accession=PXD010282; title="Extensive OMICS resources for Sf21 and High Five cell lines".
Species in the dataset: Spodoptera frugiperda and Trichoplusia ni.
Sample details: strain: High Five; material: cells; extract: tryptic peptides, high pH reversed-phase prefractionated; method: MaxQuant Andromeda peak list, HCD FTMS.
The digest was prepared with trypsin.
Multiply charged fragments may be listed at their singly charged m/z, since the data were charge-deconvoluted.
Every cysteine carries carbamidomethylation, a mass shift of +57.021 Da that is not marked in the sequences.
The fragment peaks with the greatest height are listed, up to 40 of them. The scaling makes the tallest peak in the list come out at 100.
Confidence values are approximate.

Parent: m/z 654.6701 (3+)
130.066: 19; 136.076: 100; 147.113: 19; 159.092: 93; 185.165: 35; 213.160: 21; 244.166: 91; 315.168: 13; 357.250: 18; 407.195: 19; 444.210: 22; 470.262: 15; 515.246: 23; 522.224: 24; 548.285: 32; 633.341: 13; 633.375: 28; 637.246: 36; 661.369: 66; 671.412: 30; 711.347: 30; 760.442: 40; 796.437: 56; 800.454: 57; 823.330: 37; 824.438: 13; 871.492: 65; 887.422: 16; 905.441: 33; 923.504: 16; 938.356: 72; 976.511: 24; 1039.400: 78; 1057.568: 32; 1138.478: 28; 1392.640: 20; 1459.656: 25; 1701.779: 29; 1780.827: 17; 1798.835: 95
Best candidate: LVEQYGSQWAETNVIPK
Conf.: 99%
Next best: none in contention
Formula: C89H136N22O28
Calculated mass: 1960.9894 Da
Explained intensity: 45%
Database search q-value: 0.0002
Precursor neutral mass: 1960.988 Da
Assignments:
- y1, 147.113
- y2, 244.166
- y3, 357.250
- y6, 671.412
- y7, 800.454
- y8, 871.492
- y9, 1057.568
- b2, 213.160
- b4, 470.262
- b8, 905.441
- b12, 1392.640
- b8-H2O, 887.422
- a2, 185.165
- int(TNV), 315.168
- int(ETNV), 444.210
- imm Y, 136.076
- imm W, 159.092